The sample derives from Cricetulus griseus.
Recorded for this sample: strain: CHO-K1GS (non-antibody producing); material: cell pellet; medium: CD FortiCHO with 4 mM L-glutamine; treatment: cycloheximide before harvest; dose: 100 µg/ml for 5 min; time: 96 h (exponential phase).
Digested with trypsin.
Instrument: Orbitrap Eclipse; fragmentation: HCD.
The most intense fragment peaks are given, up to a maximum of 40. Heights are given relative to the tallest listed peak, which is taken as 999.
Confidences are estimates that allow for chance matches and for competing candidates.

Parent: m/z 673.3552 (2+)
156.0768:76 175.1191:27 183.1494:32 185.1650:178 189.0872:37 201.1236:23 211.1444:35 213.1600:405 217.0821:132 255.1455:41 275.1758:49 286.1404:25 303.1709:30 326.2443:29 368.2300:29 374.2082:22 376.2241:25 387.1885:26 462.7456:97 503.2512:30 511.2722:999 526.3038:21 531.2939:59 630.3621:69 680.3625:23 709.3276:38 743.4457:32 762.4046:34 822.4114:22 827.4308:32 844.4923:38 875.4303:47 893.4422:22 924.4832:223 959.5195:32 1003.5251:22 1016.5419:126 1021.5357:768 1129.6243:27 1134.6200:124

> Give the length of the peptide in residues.
Peptide length = 12 residues.

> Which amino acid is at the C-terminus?
It is histidine (H).

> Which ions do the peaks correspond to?
y1 156.0768
y2 255.1455
y3 368.2300
y4 531.2939
y5 630.3621
y6 743.4457
y7 844.4923
y8 959.5195
y9 1016.5419
y10 1129.6243
b2 217.0821
b4 387.1885
a2 189.0872

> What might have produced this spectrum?
- TDIGDTIVYLVH	99%
Probably mixed in: IVIPPFLAYGEK, 2+, precursor 673.89. Ions: b2 213.1600, b3 326.2443, y6 680.3625, y7 827.4308, y8 924.4832, y9 1021.5357, y10 1134.6200